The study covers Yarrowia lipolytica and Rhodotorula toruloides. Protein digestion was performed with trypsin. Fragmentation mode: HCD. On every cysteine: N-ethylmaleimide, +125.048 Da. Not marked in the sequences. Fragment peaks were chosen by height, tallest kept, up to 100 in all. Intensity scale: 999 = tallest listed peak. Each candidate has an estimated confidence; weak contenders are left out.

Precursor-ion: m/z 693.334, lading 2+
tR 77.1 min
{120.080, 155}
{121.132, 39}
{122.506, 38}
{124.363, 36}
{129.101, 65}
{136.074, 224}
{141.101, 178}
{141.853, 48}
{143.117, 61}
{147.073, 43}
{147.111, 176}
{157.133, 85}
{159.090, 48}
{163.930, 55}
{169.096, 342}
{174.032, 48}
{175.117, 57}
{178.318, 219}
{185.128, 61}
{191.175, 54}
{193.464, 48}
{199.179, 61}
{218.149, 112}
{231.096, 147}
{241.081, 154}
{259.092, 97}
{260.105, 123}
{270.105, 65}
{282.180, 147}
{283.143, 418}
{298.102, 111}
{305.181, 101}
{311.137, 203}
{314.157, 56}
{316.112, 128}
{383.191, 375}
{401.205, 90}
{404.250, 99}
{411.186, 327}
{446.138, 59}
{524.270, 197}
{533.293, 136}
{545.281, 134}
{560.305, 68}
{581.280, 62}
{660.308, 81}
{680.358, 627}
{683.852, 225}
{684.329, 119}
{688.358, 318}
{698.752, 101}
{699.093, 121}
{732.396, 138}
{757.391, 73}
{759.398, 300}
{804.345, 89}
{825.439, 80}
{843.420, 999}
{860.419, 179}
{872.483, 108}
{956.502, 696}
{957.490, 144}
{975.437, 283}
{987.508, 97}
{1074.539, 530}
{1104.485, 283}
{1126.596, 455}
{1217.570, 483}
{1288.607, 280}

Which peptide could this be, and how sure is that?
PALEDSLDCVAK
Match confidence: 0.99

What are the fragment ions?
{"1217.57": "y10+", "169.10": "b2+", "1104.49": "y9+", "975.44": "y8+", "1288.61": "y11+", "860.42": "y7+", "141.10": "a2+", "147.11": "y1+", "282.18": "b3+", "545.28": "y4+", "684.33": "p-H2O++", "218.15": "y2+", "660.31": "y5+", "129.10": "y1-H2O+"}

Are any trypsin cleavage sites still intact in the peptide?
No missed sites.

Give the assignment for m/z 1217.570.
Assignment for m/z 1217.570: y10+, i.e. the last 10 residues (LEDSLDCVAK), charge 1+.

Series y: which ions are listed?
y1, y2, y4, y5, y7, y8, y9, y10 and y11.